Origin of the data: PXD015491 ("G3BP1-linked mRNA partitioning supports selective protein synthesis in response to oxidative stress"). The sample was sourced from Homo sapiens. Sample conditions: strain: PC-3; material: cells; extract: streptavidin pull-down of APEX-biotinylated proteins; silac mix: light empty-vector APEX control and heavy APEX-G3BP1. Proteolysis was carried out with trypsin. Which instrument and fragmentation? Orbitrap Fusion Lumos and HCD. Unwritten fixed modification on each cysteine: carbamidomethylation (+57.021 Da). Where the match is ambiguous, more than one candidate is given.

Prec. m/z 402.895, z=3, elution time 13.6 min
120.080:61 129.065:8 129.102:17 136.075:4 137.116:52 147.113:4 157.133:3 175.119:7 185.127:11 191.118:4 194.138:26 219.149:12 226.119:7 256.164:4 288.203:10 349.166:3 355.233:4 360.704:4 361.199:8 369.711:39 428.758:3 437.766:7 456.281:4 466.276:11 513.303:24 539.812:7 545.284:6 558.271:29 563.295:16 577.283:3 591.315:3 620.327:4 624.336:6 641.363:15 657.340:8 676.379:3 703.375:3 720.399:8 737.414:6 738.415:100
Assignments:
y7+ 738.415
F immonium 120.080
y7++ 369.711
int. GK(+8.01) 194.138
y5+ 513.303
y6+ 641.363
y9++ 466.276
y1+ 185.127
y7-H2O+ 720.399
b2+ 129.065
y7-NH3++ 361.199
y10++ 539.812
int. PQ 226.119
y8++ 437.766
y6-NH3+ 624.336
y2+ 256.164
y3+ 355.233
y7-H2O++ 360.704
y4+ 456.281
y8-H2O++ 428.758
Leading candidate: GAFGK(+8.01)PQGTVAR(+10.01), probability 99%
Calculated mass: 1205.6636 Da | Cleavages seen: 10 of 11 | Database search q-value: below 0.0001 | Precursor neutral mass: 1205.663 Da